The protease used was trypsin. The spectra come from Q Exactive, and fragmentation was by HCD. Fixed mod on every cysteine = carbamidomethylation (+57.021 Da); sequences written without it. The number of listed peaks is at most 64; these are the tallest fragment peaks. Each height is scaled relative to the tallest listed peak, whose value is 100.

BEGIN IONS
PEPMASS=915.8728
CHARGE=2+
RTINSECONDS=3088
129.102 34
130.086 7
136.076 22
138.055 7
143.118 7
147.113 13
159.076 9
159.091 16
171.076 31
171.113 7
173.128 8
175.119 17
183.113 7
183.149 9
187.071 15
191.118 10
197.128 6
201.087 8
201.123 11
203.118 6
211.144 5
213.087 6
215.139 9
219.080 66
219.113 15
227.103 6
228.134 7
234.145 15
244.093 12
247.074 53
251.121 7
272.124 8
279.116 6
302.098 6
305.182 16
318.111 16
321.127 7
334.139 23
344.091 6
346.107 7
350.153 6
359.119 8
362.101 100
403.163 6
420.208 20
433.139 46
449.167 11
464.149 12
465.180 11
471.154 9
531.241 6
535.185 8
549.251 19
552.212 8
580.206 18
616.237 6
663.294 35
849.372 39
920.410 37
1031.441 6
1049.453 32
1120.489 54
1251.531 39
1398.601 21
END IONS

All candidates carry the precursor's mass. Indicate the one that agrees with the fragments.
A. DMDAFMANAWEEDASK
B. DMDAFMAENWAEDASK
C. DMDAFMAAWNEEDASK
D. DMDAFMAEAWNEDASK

DMDAFMAEAWNEDASK, listed as D. Matched ions (b and y): 13 for A, 14 for B, 13 for C and 16 for D.

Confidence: confident, 99%
Labelled peaks:
| m/z | ion |
|---|---|
| 362.101 | b3 |
| 219.080 | a2 |
| 1120.489 | y10 |
| 247.074 | b2 |
| 433.139 | b4 |
| 849.372 | y7 |
| 1251.531 | y11 |
| 920.410 | y8 |
| 663.294 | y6 |
| 129.102 | y1-H2O |
| 1049.453 | y9 |
| 334.139 | int DAF |
| 1398.601 | y12 |
| 420.208 | y4 |
| 549.251 | y5 |
| 580.206 | b5 |
| 305.182 | y3 |
| 318.111 | int MDA |
| 159.091 | immonium W |
| 187.071 | int DA |
| 219.113 | int AF |
| 234.145 | y2 |
| 147.113 | y1 |
| 244.093 | int NE |
| 465.180 | int MDAF |
| 191.118 | int AF-CO |
| 159.076 | int AS |
| 201.087 | int AE |
| 552.212 | a5 |
| 359.119 | int NED |
| 272.124 | int AEA |
| 130.086 | y1-NH3 |
| 251.121 | int FM-CO |
| 1031.441 | y9-H2O |
| 279.116 | int FM |
| 403.163 | int MAEA |
| 350.153 | int AFM |
| 344.091 | b3-H2O |
| 531.241 | y5-H2O |